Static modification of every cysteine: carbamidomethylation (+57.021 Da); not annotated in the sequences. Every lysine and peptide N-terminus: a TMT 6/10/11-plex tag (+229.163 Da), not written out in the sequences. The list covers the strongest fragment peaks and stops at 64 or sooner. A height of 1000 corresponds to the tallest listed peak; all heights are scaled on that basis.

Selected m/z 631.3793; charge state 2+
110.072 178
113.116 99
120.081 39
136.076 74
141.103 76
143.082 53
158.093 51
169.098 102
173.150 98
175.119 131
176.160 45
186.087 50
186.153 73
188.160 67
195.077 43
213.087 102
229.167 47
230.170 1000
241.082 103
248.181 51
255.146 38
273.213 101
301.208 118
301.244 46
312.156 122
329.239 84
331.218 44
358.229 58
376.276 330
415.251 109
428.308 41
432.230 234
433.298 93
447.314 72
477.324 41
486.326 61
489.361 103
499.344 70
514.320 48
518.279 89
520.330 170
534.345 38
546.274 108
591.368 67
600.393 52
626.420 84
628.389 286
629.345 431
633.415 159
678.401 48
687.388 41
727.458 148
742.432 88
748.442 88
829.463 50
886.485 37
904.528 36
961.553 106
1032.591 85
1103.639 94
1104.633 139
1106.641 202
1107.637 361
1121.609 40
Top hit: AGGVDISGK, confident, 99%
Monoisotopic mass: 1260.7443 Da; Explained intensity: 42%; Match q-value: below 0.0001; Source protein: E1 ubiquitin-activating enzyme (Uba1, Q8T0L3)
Peaks accounted for:
230.170  intact tag
629.345  b5
376.276  y1
520.330  y3
633.415  y4
301.208  b1
415.251  b3
961.553  y8
273.213  a1
433.298  y2
748.442  y5
742.432  b6
486.326  a4
358.229  b2
829.463  b7
514.320  b4
886.485  b8
904.528  y7

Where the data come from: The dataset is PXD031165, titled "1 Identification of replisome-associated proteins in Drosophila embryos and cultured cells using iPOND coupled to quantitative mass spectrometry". Sample from Drosophila melanogaster. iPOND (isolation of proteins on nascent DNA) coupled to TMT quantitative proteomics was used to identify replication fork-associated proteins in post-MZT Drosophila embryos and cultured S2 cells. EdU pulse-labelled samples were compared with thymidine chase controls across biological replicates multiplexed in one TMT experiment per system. Sample details: extract: iPOND streptavidin pull-down of EdU-labelled nascent chromatin; multiplexed conditions: EdU pulse and thymidine chase replicates. The digesting enzyme was trypsin. Fragmented by HCD.